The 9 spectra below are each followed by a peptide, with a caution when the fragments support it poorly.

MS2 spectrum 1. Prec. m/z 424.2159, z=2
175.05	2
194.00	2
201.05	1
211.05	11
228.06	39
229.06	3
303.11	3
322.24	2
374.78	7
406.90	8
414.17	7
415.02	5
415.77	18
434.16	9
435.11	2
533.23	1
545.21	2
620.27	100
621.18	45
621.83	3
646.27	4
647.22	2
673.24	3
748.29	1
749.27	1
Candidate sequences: no reliable match

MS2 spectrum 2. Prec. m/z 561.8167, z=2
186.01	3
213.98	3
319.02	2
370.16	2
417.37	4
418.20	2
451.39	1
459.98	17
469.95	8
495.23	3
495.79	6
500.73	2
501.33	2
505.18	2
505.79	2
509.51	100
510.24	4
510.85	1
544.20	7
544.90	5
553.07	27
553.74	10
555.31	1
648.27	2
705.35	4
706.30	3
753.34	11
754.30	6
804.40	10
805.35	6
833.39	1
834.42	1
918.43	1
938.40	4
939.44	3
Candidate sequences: no reliable match

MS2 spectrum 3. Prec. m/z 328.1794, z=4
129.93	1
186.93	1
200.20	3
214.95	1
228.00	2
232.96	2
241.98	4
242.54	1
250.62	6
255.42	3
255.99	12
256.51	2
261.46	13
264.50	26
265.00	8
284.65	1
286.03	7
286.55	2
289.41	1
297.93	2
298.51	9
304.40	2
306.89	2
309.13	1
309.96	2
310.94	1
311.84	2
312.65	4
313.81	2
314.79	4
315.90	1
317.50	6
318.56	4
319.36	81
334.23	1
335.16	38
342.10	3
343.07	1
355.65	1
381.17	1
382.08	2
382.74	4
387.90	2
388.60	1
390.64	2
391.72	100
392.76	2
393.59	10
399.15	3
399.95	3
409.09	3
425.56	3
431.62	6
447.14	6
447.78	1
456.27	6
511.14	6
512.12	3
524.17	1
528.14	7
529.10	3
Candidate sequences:
  LNNGEITQHRK 0.90
Elemental formula: C54H92N20O18
Marked peaks:
129.93	1 "none"
186.93	1 "none"
200.20	3 "none"
214.95	1 "none"
228.00	2 "none"
232.96	2 "none"
241.98	4 "none"
242.54	1 "none"
250.62	6 "none"
255.42	3 "none"
255.99	12 "none"
256.51	2 "none"
261.46	13 "y6^3+"
264.50	26 "b5^2+"
265.00	8 "none"
284.65	1 "none"
286.03	7 "none"
286.55	2 "none"
289.41	1 "none"
297.93	2 "none"
298.51	9 "none"
304.40	2 "none"
306.89	2 "none"
309.13	1 "none"
309.96	2 "none"
310.94	1 "none"
311.84	2 "none"
312.65	4 "none"
313.81	2 "none"
314.79	4 "none"
315.90	1 "none"
317.50	6 "none"
318.56	4 "none"
319.36	81 "none"
334.23	1 "none"
335.16	38 "y5^2+"
342.10	3 "b3"
343.07	1 "none"
355.65	1 "none"
381.17	1 "none"
382.08	2 "none"
382.74	4 "none"
387.90	2 "none"
388.60	1 "none"
390.64	2 "none"
391.72	100 "y6^2+"
392.76	2 "none"
393.59	10 "none"
399.15	3 "b4"
399.95	3 "none"
409.09	3 "none"
425.56	3 "none"
431.62	6 "none"
447.14	6 "none"
447.78	1 "none"
456.27	6 "y7^2+"
511.14	6 "none"
512.12	3 "none"
524.17	1 "none"
528.14	7 "b5"
529.10	3 "b5 isotope"

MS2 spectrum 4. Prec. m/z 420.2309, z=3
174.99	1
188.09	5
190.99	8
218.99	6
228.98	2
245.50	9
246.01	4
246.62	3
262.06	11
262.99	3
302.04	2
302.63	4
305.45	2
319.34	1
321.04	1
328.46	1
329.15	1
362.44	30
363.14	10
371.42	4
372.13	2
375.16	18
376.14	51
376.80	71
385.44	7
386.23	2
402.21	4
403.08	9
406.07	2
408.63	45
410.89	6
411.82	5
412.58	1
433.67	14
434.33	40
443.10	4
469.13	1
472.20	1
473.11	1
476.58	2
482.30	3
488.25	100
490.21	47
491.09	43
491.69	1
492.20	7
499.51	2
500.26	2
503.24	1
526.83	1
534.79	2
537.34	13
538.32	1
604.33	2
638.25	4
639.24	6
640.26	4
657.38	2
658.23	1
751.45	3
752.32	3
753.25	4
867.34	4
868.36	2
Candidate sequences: none found

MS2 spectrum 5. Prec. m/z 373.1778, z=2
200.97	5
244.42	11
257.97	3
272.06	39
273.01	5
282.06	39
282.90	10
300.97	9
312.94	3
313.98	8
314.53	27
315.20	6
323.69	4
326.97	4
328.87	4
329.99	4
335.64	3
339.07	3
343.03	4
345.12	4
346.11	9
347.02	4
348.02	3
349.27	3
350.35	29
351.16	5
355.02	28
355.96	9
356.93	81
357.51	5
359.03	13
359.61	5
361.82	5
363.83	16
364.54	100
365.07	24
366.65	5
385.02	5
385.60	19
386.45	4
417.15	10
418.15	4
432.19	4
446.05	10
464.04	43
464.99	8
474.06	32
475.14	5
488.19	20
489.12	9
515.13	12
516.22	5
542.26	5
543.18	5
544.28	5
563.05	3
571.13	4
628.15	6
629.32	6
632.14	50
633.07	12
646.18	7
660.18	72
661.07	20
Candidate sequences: no reliable match

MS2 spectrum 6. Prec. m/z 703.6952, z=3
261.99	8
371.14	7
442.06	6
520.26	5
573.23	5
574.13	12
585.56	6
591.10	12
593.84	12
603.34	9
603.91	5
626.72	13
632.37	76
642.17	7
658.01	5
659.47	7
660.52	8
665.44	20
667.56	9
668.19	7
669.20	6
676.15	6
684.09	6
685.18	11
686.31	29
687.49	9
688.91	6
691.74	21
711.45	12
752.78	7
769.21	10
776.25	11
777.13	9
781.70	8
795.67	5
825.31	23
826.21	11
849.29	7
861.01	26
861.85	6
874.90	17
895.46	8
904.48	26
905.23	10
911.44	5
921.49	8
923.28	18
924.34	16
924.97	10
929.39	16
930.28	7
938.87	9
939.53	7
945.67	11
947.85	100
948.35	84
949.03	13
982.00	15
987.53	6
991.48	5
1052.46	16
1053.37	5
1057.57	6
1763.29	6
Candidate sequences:
  LTVEENYRIEEEEKLSK 0.85
Elemental formula: C91H149N23O34
Marked peaks:
261.99	8 "none"
371.14	7 "none"
442.06	6 "none"
520.26	5 "none"
573.23	5 "none"
574.13	12 "none"
585.56	6 "none"
591.10	12 "none"
593.84	12 "none"
603.34	9 "none"
603.91	5 "none"
626.72	13 "none"
632.37	76 "y15^3+"
642.17	7 "none"
658.01	5 "none"
659.47	7 "none"
660.52	8 "none"
665.44	20 "none"
667.56	9 "none"
668.19	7 "b6-H2O"
669.20	6 "none"
676.15	6 "none"
684.09	6 "none"
685.18	11 "none"
686.31	29 "b6"
687.49	9 "b6 isotope"
688.91	6 "b11^2+"
691.74	21 "none"
711.45	12 "none"
752.78	7 "none"
769.21	10 "y12^2+"
776.25	11 "none"
777.13	9 "none"
781.70	8 "none"
795.67	5 "none"
825.31	23 "y13-H2O^2+ or y13-NH3^2+"
826.21	11 "none"
849.29	7 "b7"
861.01	26 "none"
861.85	6 "none"
874.90	17 "none"
895.46	8 "none"
904.48	26 "none"
905.23	10 "none"
911.44	5 "none"
921.49	8 "none"
923.28	18 "none"
924.34	16 "none"
924.97	10 "none"
929.39	16 "b15-H2O^2+"
930.28	7 "none"
938.87	9 "b15^2+ or y15-H2O^2+"
939.53	7 "none"
945.67	11 "none"
947.85	100 "y15^2+"
948.35	84 "none"
949.03	13 "none"
982.00	15 "b16^2+"
987.53	6 "b8-H2O"
991.48	5 "y8"
1052.46	16 "none"
1053.37	5 "none"
1057.57	6 "none"
1763.29	6 "none"

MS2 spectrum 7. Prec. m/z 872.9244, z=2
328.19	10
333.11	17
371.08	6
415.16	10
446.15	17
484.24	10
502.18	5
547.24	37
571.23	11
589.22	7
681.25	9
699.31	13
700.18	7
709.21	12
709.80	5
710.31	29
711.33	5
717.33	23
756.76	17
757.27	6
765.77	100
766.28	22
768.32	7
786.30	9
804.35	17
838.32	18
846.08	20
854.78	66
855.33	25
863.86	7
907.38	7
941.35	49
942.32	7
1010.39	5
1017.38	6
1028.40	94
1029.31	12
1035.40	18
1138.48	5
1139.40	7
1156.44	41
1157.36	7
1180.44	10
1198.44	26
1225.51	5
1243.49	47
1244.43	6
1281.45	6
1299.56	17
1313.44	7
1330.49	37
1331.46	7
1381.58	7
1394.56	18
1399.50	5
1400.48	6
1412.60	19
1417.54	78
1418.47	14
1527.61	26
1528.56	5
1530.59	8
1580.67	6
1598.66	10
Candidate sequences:
  TLISSSQSCQYTLDAK 0.99
Elemental formula: C73H121N19O28S | Termini: one end was not made by the enzyme
Marked peaks:
328.19	10 "b3"
333.11	17 "y3"
371.08	6 "none"
415.16	10 "b4"
446.15	17 "y4"
484.24	10 "b5-H2O"
502.18	5 "b5"
547.24	37 "y5"
571.23	11 "b6-H2O"
589.22	7 "b6"
681.25	9 "none"
699.31	13 "b7-H2O"
700.18	7 "none"
709.21	12 "y13^2+"
709.80	5 "none"
710.31	29 "y6"
711.33	5 "y6 isotope"
717.33	23 "b7"
756.76	17 "y14-H2O^2+"
757.27	6 "none"
765.77	100 "y14^2+"
766.28	22 "none"
768.32	7 "none"
786.30	9 "b8-H2O"
804.35	17 "b8"
838.32	18 "y7"
846.08	20 "none"
854.78	66 "none"
855.33	25 "none"
863.86	7 "prec-H2O^2+"
907.38	7 "b9"
941.35	49 "y8"
942.32	7 "y8 isotope"
1010.39	5 "y9-H2O"
1017.38	6 "b10-H2O"
1028.40	94 "y9"
1029.31	12 "y9 isotope"
1035.40	18 "b10"
1138.48	5 "y10-H2O"
1139.40	7 "y10-NH3"
1156.44	41 "y10"
1157.36	7 "y10 isotope"
1180.44	10 "b11-H2O"
1198.44	26 "b11"
1225.51	5 "y11-H2O"
1243.49	47 "y11"
1244.43	6 "y11 isotope"
1281.45	6 "b12-H2O"
1299.56	17 "b12"
1313.44	7 "y12-NH3"
1330.49	37 "y12"
1331.46	7 "y12 isotope"
1381.58	7 "none"
1394.56	18 "b13-H2O"
1399.50	5 "y13-H2O"
1400.48	6 "y13-NH3"
1412.60	19 "b13"
1417.54	78 "y13"
1418.47	14 "y13 isotope"
1527.61	26 "b14"
1528.56	5 "b14 isotope"
1530.59	8 "y14"
1580.67	6 "b15-H2O"
1598.66	10 "b15"

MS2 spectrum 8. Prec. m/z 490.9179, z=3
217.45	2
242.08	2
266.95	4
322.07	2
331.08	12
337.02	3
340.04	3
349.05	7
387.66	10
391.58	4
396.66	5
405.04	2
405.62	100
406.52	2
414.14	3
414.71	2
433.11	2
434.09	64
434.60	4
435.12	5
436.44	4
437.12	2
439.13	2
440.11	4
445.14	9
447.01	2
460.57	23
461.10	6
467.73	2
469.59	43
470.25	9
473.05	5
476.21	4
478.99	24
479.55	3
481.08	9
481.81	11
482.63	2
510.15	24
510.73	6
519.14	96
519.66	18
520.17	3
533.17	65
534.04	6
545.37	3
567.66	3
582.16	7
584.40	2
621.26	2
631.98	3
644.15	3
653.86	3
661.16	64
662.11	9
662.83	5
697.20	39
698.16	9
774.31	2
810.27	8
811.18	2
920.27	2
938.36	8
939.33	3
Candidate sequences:
  HVPFTDLQVPSCK 0.99
Elemental formula: C66H103N17O19S | Termini: one end was not made by the enzyme
Marked peaks:
217.45	2 "y4^2+"
242.08	2 "none"
266.95	4 "none"
322.07	2 "none"
331.08	12 "y6^2+"
337.02	3 "y3"
340.04	3 "none"
349.05	7 "b6^2+"
387.66	10 "y7^2+"
391.58	4 "none"
396.66	5 "none"
405.04	2 "none"
405.62	100 "b7^2+"
406.52	2 "none"
414.14	3 "none"
414.71	2 "none"
433.11	2 "none"
434.09	64 "y4"
434.60	4 "none"
435.12	5 "none"
436.44	4 "none"
437.12	2 "none"
439.13	2 "none"
440.11	4 "none"
445.14	9 "y8^2+"
447.01	2 "none"
460.57	23 "b8-H2O^2+"
461.10	6 "none"
467.73	2 "none"
469.59	43 "b8^2+"
470.25	9 "none"
473.05	5 "none"
476.21	4 "none"
478.99	24 "none"
479.55	3 "none"
481.08	9 "b4"
481.81	11 "none"
482.63	2 "none"
510.15	24 "b9-H2O^2+"
510.73	6 "none"
519.14	96 "b9^2+"
519.66	18 "none"
520.17	3 "none"
533.17	65 "y5"
534.04	6 "y5 isotope"
545.37	3 "none"
567.66	3 "b10^2+"
582.16	7 "b5"
584.40	2 "none"
621.26	2 "none"
631.98	3 "none"
644.15	3 "y6-NH3"
653.86	3 "none"
661.16	64 "y6"
662.11	9 "y6 isotope"
662.83	5 "b12^2+"
697.20	39 "b6"
698.16	9 "b6 isotope"
774.31	2 "y7"
810.27	8 "b7"
811.18	2 "b7 isotope"
920.27	2 "none"
938.36	8 "b8"
939.33	3 "b8 isotope"

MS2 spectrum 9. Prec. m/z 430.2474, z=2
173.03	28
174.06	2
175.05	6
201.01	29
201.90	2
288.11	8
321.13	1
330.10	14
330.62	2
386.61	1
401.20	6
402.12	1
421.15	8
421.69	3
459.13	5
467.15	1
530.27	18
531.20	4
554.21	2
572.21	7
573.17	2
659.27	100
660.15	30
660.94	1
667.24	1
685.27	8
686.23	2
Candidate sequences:
  ISLEELR 0.40
  ISELLER 0.15
Marked peaks for the leading candidate:
173.03	28 "a2"
174.06	2 "none"
175.05	6 "y1"
201.01	29 "b2"
201.90	2 "none"
288.11	8 "y2"
321.13	1 "none"
330.10	14 "y5^2+"
330.62	2 "none"
386.61	1 "none"
401.20	6 "none"
402.12	1 "none"
421.15	8 "prec-H2O^2+"
421.69	3 "none"
459.13	5 "none"
467.15	1 "none"
530.27	18 "none"
531.20	4 "none"
554.21	2 "b5-H2O"
572.21	7 "b5"
573.17	2 "b5 isotope"
659.27	100 "y5"
660.15	30 "y5 isotope"
660.94	1 "none"
667.24	1 "b6-H2O"
685.27	8 "b6"
686.23	2 "b6 isotope"

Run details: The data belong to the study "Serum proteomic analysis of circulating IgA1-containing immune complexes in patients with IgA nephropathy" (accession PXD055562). The sample under study is from Homo sapiens. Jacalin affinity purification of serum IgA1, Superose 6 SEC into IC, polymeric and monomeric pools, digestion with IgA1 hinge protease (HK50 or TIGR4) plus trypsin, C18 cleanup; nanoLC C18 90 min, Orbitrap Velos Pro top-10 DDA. Proteolysis was carried out with trypsin. Measured on LTQ Orbitrap Velos. Fragment tolerance: 0.5 m/z.